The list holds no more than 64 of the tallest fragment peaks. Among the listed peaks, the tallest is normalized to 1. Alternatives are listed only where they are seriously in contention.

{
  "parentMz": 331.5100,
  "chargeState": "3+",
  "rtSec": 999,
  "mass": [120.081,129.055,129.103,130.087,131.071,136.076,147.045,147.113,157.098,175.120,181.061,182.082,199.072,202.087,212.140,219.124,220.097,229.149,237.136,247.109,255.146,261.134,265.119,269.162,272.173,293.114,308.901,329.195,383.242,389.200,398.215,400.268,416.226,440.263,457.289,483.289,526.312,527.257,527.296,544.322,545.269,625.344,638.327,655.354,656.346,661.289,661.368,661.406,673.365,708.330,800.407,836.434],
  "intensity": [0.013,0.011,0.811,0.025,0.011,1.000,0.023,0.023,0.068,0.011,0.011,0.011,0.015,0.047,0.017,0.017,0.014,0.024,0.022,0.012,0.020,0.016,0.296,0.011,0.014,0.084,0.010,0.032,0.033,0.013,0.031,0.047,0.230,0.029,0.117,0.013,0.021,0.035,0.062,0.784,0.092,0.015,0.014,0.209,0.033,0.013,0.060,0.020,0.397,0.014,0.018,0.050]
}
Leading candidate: GVYESGPRK
ID confidence: 99%
PTMs: none; Elemental formula: C43H69N13O14; Precursor mass error: -0.5 ppm; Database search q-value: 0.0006; Protein match: Phosphoinositide 3-kinase adapter protein 1 (PIK3AP1, Q6ZUJ8); Species: Homo sapiens; Neutral mass: 991.508 Da; Residues whose order the peaks leave open: G1-V2, P7-R8
Fragment ions:
y1+: 147.113
y3+: 400.268
y4+: 457.289
y4++: 229.149
y5+: 544.322
y6+: 673.365
y7+: 836.434
b2+: 157.098
y1-NH3+: 130.087
y3-NH3+: 383.242
y4-NH3+: 440.263
y5-H2O+: 526.312
y5-NH3+: 527.296
y6-H2O+: 655.354
a2+: 129.103
int. YE-CO: 265.119
int. YE: 293.114
int. SGPR: 398.215
imm(Y): 136.076

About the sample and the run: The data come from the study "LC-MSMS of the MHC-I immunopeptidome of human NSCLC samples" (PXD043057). Species: Homo sapiens. Recorded for this sample: material: lung tumor tissue; clinical group: non-small cell lung carcinoma; extract: MHC class I immunoprecipitation (W6/32), eluted peptides. Which protease was used? None; the peptides were measured undigested. Source instrument: orbitrap.